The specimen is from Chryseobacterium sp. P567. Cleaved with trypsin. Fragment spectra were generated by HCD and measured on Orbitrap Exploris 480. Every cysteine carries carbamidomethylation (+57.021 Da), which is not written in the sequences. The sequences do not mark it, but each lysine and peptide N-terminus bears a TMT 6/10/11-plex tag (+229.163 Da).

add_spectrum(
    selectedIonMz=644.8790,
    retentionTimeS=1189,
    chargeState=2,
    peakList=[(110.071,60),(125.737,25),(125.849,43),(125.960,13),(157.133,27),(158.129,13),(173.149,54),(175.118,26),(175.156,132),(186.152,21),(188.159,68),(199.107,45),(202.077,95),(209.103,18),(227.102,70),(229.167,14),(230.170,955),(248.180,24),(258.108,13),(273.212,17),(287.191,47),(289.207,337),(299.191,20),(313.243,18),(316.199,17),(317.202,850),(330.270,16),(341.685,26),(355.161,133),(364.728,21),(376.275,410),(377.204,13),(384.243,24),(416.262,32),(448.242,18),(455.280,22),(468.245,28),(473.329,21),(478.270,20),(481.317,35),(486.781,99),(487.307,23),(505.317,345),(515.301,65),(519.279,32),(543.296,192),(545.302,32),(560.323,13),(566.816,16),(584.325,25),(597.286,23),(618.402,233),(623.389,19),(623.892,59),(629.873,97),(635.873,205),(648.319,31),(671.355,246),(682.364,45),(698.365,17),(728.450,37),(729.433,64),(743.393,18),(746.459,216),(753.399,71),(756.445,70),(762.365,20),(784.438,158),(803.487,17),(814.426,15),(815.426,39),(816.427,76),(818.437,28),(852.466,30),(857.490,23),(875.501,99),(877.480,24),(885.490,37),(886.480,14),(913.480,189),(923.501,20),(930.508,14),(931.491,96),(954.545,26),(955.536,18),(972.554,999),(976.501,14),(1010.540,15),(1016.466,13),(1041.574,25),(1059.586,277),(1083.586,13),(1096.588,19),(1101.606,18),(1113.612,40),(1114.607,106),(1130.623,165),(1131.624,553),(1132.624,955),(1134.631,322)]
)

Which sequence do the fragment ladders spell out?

The precursor m/z of 644.8790 at charge 2+ translates to a neutral mass of 1287.743 Da.

y series, C-terminal residue first, counted from water plus a proton (19.018):
y1 376.275: +357.257 = K(+229.16)
y2 505.317: +129.042 = E
y3 618.402: +113.085 = L/I
y4 746.459: +128.057 = Q
y5 875.501: +129.042 = E
y6 972.554: +97.053 = P
Subtracting the last y ion from MH+: 316.20 = S with the terminal +229.16

Take a proton (1.007) as the start and read the b series from the N-terminus:
b1 317.202: +316.195 = S with the terminal +229.16
b3 543.296: +226.094 = tentatively E + P, order unknown
b4 671.355: +128.059 = Q
b5 784.438: +113.083 = L/I
b6 913.480: +129.042 = E
The gap from the last b ion to the whole peptide (MH+, less water) is 357.26, which corresponds to K(+229.16)

The matching sequence is SPEQIEK, which has a calculated mass of 1287.744 Da. The ladders do not distinguish L from I.

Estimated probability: 0.99
Assignments: y6 972.554, tag ion 230.170, b1 317.202, y1 376.275, y2 505.317, a1 289.207, b4 671.355, y3 618.402, y4 746.459, p-H2O 2+ 635.873, b3 543.296, b6 913.480, b5 784.438, internal PEQ 355.161, y5 875.501, y6 2+ 486.781, a5 756.445, internal PE 227.102, a3 515.301, y4-NH3 729.433, internal PE-CO 199.107, y4-H2O 728.450, a6 885.490, internal PEQI 468.245, y6-H2O 954.545, y2-H2O 487.307, y5-H2O 857.490, internal PEQIE 597.286, y4-H2O 2+ 364.728, y6-NH3 2+ 478.270, y6-NH3 955.536, internal EQ 258.108